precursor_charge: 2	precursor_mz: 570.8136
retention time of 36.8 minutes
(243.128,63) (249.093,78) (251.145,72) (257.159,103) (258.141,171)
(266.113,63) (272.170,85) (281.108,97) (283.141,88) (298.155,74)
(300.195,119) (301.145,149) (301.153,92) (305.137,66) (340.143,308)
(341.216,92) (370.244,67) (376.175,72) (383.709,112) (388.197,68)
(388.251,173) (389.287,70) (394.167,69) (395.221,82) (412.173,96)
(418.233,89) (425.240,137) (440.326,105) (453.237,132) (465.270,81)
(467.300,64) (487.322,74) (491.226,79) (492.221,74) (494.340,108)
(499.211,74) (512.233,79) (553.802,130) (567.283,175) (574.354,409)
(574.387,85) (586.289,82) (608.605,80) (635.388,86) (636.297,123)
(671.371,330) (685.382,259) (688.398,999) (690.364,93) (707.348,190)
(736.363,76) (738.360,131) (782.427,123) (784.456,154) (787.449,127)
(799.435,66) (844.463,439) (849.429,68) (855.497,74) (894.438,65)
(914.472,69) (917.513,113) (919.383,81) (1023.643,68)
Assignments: y3 +LQK 388.251, y4 +V 487.322, y5 +S 574.354, y6 +N 688.398, b4 453.237, b5 +N 567.283, y2-H2O 257.159, y2-NH3 258.141, y3-H2O 370.244, y6-NH3 671.371, y7-NH3 784.456, b6-H2O 636.297, b7-NH3 736.363, b8-NH3 849.429, a4 425.240, VLQ internal 341.216
Candidates:
- [Gln->pyro-Glu]-QIDLNSVLQK - 90%
Mods: cyclisation to pyroglutamate on the N-terminus
Formula: C50H85N13O17
Theoretical neutral mass: 1139.6186 Da
Bonds covered: 4 of 9
Protein: Ribonuclease T2-B (Rnaset2b, C0HKG6)

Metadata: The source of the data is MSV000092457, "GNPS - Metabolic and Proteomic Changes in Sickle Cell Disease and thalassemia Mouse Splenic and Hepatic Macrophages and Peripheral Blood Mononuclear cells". Sample: Mus musculus. The study asks how macrophage metabolism and proteome are reprogrammed in two mouse models of beta-globin disorders: Berkeley sickle cell mice (Berk-ss) and beta-thalassemia mice (Hbbth3/+). Both are compared with background C57BL6/J mice. Spleen macrophages, liver macrophages and peripheral blood mononuclear cells were profiled by metabolomics and proteomics. Experimental condition: material: spleen macrophages; health: beta-thalassemia; genotype: Hbbth3/+ (heterozygous beta1/beta2 globin deletion). Digestion: trypsin. Instrument = timsTOF Pro 2.